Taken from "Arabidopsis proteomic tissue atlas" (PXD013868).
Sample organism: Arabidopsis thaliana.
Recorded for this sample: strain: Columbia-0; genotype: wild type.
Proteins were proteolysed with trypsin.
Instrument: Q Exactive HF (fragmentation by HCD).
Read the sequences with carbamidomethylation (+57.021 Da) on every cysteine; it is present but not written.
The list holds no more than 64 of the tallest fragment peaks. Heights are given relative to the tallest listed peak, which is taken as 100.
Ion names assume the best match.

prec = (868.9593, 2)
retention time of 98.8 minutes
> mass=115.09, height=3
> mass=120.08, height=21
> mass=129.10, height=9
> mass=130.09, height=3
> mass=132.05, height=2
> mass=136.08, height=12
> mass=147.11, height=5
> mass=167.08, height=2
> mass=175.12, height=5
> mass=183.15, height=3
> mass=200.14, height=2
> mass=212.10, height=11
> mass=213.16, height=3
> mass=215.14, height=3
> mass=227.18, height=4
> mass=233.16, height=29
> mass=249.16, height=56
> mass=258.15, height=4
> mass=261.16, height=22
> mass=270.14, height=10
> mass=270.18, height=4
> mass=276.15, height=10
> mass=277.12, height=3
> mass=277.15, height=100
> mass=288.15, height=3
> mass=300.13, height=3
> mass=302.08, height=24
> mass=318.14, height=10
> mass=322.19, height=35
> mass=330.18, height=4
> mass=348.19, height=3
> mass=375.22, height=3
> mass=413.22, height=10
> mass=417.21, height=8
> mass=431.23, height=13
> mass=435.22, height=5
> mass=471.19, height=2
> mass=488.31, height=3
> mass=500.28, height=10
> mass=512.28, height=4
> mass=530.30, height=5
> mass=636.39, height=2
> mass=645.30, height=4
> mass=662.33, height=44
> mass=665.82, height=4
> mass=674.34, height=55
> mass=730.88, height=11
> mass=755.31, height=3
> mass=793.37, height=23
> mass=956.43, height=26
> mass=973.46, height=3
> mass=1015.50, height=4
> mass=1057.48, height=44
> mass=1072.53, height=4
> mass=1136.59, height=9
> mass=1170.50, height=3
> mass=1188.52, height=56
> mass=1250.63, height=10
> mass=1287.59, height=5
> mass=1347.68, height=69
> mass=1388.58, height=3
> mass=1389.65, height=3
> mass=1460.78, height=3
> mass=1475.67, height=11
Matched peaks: y1 +K = 147.11; y2 +E = 276.15; y3 +V = 375.22; y4 +L = 488.31; y10 = 1136.59; y11 +N = 1250.63; y12 +P = 1347.68; y12^2+ = 674.34; y13 +I = 1460.78; y13^2+ = 730.88; b2 +YL = 277.15; y1-18 = 129.10; y1-17 = 130.09; y2-18 = 258.15; y12-17^2+ = 665.82; a2 = 249.16; internal PN = 212.10; internal LV = 213.16; internal LI = 227.18; internal LF-28 = 233.16; internal LF = 261.16; internal PNGSD = 471.19; immonium F = 120.08; immonium Y = 136.08
Top hit: YLIPNGSDELFLVEK, firm
Mods: none | Monoisotopic mass: 1735.9033 Da | Precursor error: +0.5 ppm | Backbone bonds with an ion: 8 of 14 | Measured neutral mass: 1735.904 Da